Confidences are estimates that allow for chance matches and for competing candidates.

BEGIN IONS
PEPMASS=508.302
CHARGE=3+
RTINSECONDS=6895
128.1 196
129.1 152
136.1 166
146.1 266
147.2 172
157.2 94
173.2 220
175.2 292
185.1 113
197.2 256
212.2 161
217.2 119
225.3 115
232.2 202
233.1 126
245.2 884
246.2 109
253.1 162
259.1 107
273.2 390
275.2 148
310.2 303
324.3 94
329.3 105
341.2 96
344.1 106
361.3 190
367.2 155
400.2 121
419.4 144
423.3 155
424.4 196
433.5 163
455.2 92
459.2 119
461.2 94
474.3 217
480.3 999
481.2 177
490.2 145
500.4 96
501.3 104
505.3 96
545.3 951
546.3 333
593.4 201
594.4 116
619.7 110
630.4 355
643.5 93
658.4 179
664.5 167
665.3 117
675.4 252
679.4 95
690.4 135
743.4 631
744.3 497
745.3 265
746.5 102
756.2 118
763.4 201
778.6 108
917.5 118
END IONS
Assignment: (+26.02)-LGLLGLANSLAIEGR - 90%
PTMs: an acetaldehyde adduct on the N-terminus; Bond coverage: 12 of 14; From protein: Peroxisomal multifunctional enzyme type 2 (HSD17B4, P51659); Organism: Homo sapiens; Order not fixed by the main ion series: L1-G2, N8-S9
Ion assignments: b5 (480.3) | y5 (545.3) | y5(2+) (273.2) | y5+i (546.3) | b3 (310.2) | y1 (175.2) | b2 (197.2) | y4 (474.3) | y2 (232.2) | b6 (593.4) | b9-18(2+) (424.4) | y3 (361.3) | y6 (658.4) | b5+i (481.2) | b7 (664.5) | b9(2+) (433.5) | b4 (423.3) | y1-18 (157.2)

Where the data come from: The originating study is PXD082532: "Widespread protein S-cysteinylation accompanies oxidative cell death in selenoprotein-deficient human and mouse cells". Organisms in this study: Homo sapiens and Mus musculus. Sample details: extract: in-gel tryptic digest. The sample was digested using trypsin. These are HCD spectra acquired on Orbitrap Fusion Lumos. Expect fragment mass errors of up to 0.5 m/z.